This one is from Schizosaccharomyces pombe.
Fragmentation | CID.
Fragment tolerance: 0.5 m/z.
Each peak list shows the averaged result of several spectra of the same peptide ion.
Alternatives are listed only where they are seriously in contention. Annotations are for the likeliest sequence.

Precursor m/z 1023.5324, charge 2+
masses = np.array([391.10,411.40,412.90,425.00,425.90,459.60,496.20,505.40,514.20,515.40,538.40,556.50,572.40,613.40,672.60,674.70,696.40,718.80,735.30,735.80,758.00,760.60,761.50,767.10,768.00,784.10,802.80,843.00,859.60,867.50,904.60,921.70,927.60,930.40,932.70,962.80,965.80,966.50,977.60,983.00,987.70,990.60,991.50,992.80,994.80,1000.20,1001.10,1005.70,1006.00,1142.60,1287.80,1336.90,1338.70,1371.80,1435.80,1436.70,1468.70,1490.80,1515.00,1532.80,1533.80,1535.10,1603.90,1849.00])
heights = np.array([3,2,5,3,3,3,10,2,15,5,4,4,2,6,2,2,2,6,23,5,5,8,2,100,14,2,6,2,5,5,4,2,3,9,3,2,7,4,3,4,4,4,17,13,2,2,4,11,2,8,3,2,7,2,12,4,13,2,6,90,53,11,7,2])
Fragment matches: 613.40 is y7 | 859.60 is y9 +VM[Oxidation] | 930.40 is y10 +A | 1142.60 is y12 +IV | 1338.70 is y14 +PV | 1435.80 is y15 +P | 1532.80 is y16 +P | 767.10 is y16(2+) | 1603.90 is y17 +A | 514.20 is b5 | 1490.80 is b15 | 538.40 is y6-H2O | 758.00 is y16-H2O(2+) | 496.20 is b5-H2O | 1436.70 is y15 isotope | 1533.80 is y16 isotope
Peptide candidates: {"TPDEAPPPVIVAVM[Oxidation]GPPGTGK": "near certain"}
PTMs: oxidation on M14
Elemental formula: C91H148N22O29S
Theoretical neutral mass: 2045.0503 Da
Explained intensity: 59%
Bond coverage: 9 of 20
Species: Schizosaccharomyces pombe
Residues the ladder does not order: T1-E4, P8-V9, I10-V11, V13-M14, P16-K21